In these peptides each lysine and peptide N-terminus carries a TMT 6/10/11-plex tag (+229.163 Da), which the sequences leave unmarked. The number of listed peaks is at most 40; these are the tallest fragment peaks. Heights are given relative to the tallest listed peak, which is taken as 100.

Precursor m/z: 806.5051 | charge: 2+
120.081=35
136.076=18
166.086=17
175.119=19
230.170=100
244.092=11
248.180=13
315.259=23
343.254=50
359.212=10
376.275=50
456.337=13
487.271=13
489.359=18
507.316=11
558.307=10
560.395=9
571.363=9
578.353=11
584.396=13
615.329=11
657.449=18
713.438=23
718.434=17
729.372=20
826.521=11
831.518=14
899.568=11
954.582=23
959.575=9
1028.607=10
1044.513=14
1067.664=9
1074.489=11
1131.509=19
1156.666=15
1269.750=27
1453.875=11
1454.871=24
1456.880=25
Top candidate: ILQELQLLSAVR, 99%
PTMs: only the fixed ones; Formula: C70[13C]4H131N18[15N]O20; Share of listed intensity explained: 45%; Cleavages seen: 8 of 11; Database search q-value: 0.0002; Source protein: Nuak family kinase, isoform M (Nuak, A0A6H2EG35); Protein positions: 1819-1830; Protein's organism: Drosophila melanogaster; Measured neutral mass: 1610.996 Da; Order not shown by the fragments: L8-V11
Identified fragments: y1 (175.119), y8 (899.568), y9 (1028.607), y10 (1156.666), y11 (1269.750), b1 (343.254), b2 (456.337), b3 (584.396), b4 (713.438), b5 (826.521), b6 (954.582), b7 (1067.664), a1 (315.259), intact tag (230.170)

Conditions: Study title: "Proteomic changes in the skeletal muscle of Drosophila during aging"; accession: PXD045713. Organism: Drosophila melanogaster. The sample: run type: fraction series; strain: w1118; material: thorax (skeletal muscle), male; mixed conditions: age 1 week and 8 weeks; fraction: 12. Protease for the digest: trypsin. Recorded with HCD fragmentation (instrument: Orbitrap Fusion).